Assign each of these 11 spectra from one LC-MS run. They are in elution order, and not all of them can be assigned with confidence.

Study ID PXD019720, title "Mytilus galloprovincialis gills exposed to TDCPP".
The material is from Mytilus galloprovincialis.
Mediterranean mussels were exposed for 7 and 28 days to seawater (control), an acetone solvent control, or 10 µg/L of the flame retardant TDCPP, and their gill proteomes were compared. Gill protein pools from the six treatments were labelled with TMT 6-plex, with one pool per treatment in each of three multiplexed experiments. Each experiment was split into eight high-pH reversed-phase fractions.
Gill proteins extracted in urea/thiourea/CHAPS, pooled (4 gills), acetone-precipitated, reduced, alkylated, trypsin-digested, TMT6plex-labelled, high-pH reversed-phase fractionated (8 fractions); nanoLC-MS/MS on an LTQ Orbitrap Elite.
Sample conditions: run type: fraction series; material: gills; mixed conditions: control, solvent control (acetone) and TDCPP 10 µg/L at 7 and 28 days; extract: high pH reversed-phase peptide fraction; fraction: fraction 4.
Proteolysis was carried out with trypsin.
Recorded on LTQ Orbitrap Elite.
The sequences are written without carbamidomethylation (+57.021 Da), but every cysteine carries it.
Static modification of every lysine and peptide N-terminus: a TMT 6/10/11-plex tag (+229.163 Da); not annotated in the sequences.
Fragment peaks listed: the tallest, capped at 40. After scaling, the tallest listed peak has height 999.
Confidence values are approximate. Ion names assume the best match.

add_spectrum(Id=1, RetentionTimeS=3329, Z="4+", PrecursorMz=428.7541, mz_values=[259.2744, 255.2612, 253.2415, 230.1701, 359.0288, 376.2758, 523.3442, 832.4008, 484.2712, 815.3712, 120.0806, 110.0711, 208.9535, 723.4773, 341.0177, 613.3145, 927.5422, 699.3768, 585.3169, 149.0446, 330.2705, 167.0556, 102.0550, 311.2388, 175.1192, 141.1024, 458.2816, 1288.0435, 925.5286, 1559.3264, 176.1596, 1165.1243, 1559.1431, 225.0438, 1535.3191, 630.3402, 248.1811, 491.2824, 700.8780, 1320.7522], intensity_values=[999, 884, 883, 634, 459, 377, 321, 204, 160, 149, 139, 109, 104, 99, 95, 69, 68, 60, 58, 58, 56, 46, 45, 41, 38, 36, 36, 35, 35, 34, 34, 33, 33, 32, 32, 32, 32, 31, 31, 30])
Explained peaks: y1 +K at 376.2758 | y2 +F at 523.3442 | b3 +RDE at 630.3402 | b5 +SD at 832.4008 | b2-NH3 at 484.2712 | b3-NH3 at 613.3145 | b5-NH3 at 815.3712 | imm E at 102.0550 | imm F at 120.0806 | cleaved tag at 230.1701
Call: RDESDKFK
Certainty: high

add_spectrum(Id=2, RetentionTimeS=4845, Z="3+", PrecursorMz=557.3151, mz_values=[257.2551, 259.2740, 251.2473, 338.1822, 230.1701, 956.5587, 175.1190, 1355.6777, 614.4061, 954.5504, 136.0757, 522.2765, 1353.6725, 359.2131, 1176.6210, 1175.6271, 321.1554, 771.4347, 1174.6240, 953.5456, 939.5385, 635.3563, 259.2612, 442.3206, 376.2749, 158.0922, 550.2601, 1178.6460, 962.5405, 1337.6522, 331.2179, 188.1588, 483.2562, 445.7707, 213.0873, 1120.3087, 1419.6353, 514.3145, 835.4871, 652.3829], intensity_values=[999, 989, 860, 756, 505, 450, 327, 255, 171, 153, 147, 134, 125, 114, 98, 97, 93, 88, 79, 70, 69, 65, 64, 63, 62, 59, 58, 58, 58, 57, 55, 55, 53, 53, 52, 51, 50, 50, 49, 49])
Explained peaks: y1 +R at 175.1190 | y2 +Y at 338.1822 | y4 +PD at 550.2601 | b1 +E at 359.2131 | b2 +Y at 522.2765 | b3 +L at 635.3563 | y1-NH3 at 158.0922 | y2-NH3 at 321.1554 | a1 at 331.2179 | imm Y at 136.0757 | cleaved tag at 230.1701
Call: EYLKQPDYR
Certainty: high

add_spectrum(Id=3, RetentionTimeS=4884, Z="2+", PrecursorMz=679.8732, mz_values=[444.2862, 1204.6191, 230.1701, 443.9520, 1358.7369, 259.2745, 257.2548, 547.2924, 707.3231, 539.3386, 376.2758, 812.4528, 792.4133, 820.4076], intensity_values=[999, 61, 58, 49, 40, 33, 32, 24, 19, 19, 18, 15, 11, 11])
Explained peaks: y1 +K at 376.2758 | y2 +Y at 539.3386 | b4 at 707.3231 | b5 +I at 820.4076 | a5 at 792.4133 | parent at 1358.7369 | cleaved tag at 230.1701
Call: TCDTIYK
Certainty: moderate

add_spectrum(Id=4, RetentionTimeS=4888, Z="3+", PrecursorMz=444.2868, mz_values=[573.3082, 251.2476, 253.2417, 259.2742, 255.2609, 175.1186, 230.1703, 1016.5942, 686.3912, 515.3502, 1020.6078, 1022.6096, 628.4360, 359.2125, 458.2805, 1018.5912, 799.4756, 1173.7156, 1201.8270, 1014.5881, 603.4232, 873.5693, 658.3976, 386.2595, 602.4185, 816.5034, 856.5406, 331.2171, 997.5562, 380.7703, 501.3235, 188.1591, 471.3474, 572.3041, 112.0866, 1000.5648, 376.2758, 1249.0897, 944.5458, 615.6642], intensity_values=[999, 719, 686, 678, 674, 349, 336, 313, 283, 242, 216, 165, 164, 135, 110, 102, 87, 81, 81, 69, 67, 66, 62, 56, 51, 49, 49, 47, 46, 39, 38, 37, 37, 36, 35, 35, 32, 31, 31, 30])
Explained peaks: y1 +R at 175.1186 | y5 at 873.5693 | b1 +E at 359.2125 | b2 +V at 458.2805 | b3 +D at 573.3082 | b4 +I at 686.3912 | b5 +I at 799.4756 | y2-NH3 at 515.3502 | y3-NH3 at 628.4360 | y5-NH3 at 856.5406 | a1 at 331.2171 | a4 at 658.3976 | imm R-NH3 at 112.0866 | cleaved tag at 230.1703
Call: EVDIIKR
Certainty: moderate
Other contenders: EVDILKR (very low)
I/L variants: identical fragment masses.

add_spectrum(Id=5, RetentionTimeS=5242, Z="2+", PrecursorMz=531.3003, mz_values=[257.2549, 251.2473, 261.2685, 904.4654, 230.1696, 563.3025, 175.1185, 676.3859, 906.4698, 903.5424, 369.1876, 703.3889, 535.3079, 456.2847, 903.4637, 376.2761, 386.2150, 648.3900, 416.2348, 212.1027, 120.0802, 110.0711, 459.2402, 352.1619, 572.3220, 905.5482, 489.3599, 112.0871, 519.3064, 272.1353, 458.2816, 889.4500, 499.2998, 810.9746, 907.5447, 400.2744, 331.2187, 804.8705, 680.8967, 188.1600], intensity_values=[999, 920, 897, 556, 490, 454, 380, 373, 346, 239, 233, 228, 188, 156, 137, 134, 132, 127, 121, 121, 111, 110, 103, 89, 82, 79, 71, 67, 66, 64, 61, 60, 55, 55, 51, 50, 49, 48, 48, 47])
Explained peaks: y1 +R at 175.1185 | y3 +PN at 386.2150 | y4 +L at 499.2998 | y6 +GF at 703.3889 | b2 +EG at 416.2348 | b3 +F at 563.3025 | b4 +L at 676.3859 | y2-NH3 at 272.1353 | y3-NH3 at 369.1876 | a1 at 331.2187 | a3 at 535.3079 | a4 at 648.3900 | imm R-NH3 at 112.0871 | imm F at 120.0802 | cleaved tag at 230.1696
Call: EGFLPNR
Certainty: moderate

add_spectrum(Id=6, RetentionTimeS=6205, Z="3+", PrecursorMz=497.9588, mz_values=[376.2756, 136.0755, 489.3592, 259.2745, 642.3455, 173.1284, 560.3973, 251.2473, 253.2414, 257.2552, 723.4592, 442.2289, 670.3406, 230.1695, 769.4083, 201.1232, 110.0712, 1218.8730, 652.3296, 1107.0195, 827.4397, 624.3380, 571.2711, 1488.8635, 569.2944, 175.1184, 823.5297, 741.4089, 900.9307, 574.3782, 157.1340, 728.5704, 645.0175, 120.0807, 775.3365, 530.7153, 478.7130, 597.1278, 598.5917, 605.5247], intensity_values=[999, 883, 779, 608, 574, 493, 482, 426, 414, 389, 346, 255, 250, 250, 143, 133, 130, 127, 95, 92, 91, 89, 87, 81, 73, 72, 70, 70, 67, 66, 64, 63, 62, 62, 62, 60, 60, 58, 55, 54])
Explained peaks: none
Call: unassigned

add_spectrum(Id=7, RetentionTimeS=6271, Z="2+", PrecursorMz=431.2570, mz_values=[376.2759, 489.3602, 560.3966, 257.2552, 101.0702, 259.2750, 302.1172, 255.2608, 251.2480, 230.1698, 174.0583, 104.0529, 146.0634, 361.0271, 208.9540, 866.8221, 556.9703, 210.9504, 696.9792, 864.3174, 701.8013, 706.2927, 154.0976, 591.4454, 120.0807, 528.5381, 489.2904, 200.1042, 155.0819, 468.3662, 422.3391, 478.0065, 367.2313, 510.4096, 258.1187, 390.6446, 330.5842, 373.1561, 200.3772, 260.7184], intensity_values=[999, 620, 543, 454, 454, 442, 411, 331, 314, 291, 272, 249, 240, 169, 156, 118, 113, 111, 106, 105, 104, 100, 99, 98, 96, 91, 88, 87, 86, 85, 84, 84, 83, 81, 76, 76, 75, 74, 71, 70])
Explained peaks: none
Call: no reliable match

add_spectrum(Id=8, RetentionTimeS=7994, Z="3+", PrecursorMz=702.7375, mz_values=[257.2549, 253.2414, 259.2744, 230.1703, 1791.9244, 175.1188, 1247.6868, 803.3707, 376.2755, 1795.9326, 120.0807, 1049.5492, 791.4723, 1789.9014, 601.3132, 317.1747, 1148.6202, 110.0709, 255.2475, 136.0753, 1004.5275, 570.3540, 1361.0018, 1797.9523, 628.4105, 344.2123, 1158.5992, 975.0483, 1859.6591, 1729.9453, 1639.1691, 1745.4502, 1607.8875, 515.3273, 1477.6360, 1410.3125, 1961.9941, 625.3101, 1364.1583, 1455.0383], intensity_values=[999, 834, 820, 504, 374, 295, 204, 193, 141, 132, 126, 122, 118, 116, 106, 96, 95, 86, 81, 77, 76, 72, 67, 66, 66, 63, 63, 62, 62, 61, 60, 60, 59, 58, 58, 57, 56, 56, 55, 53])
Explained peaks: y1 +R at 175.1188 | y4 +VQL at 515.3273 | y5 +I at 628.4105 | y6 +Y at 791.4723 | y8 +EE at 1049.5492 | y9 +V at 1148.6202 | b1 +N at 344.2123 | b3 +QE at 601.3132 | imm Y at 136.0753 | cleaved tag at 230.1703
Call: NQEKVEEYIVQLR
Certainty: high

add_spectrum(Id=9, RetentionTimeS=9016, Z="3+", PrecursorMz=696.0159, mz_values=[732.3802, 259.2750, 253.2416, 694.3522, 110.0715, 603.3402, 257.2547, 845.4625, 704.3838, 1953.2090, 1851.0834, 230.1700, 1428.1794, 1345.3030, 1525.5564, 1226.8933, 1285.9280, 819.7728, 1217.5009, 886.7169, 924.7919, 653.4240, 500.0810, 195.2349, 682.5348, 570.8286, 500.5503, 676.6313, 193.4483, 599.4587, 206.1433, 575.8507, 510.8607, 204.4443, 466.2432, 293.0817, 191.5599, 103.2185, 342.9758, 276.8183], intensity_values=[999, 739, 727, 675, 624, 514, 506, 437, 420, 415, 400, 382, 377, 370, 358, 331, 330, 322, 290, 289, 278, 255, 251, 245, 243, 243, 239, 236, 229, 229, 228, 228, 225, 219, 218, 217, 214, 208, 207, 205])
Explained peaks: none
Call: no peptide assigned
A peptide near this m/z would explain some peaks: LMEEIPNSHILDQYR [z=3] - y3 at 466.2432 | b3 at 603.3402 | y5 at 694.3522 | b4 at 732.3802 | b5 at 845.4625

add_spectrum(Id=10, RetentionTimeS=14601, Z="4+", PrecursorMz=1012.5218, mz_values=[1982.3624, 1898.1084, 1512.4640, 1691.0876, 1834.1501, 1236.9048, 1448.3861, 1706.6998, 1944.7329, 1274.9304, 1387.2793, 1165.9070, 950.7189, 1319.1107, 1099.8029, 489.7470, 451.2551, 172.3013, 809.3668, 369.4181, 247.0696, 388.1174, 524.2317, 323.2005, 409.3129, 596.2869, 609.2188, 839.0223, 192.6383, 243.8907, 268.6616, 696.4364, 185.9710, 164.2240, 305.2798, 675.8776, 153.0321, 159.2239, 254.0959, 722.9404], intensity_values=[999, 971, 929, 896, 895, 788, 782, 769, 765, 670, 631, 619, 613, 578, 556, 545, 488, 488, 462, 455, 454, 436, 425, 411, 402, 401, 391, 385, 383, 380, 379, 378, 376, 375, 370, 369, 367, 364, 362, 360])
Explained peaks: none
Call: not identified

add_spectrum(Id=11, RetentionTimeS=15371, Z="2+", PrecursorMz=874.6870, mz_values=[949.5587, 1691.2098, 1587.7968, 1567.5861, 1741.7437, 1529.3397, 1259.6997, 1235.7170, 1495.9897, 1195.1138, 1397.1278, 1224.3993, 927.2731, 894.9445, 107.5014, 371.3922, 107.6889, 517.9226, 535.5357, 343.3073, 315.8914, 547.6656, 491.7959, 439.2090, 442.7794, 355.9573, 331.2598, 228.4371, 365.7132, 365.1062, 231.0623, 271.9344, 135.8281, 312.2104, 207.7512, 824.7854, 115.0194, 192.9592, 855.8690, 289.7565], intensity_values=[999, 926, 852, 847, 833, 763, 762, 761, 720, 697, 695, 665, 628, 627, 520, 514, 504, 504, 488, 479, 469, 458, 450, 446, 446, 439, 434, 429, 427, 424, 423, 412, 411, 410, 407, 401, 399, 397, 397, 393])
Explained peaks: none
Call: unknown